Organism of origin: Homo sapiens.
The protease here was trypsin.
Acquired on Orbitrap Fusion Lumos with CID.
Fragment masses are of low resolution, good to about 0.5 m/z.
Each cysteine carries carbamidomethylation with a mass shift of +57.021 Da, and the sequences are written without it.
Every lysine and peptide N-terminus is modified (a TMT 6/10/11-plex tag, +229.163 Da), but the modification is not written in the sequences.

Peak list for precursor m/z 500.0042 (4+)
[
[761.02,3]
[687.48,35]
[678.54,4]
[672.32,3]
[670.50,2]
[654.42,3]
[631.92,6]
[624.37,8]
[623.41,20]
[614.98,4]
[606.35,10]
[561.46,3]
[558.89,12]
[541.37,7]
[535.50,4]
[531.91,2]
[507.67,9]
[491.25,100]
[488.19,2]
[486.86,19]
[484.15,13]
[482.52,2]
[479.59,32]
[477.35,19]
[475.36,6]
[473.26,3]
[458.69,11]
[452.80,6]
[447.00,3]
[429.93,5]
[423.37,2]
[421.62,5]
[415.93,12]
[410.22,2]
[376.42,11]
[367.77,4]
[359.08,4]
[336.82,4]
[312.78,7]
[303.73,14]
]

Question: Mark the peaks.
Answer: y1+ +K (376.42), y2+ +T (477.35), b3+ +GTF (535.50), b4+ +H (672.32), b8++ (558.89), b9++ +E (623.41), b10++ +Q (687.48), b11++ +M(ox) (761.02), y3-H2O+ (606.35)

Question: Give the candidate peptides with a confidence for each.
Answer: GTFHWSGNEQM(ox)TK [very high, 99%]

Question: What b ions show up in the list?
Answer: b3, b4, b8, b9, b10 and b11.

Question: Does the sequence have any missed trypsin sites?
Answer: Zero missed sites.

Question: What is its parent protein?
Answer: Methionine adenosyltransferase 2 subunit beta (MAT2B, Q9NZL9), residues 246 to 258.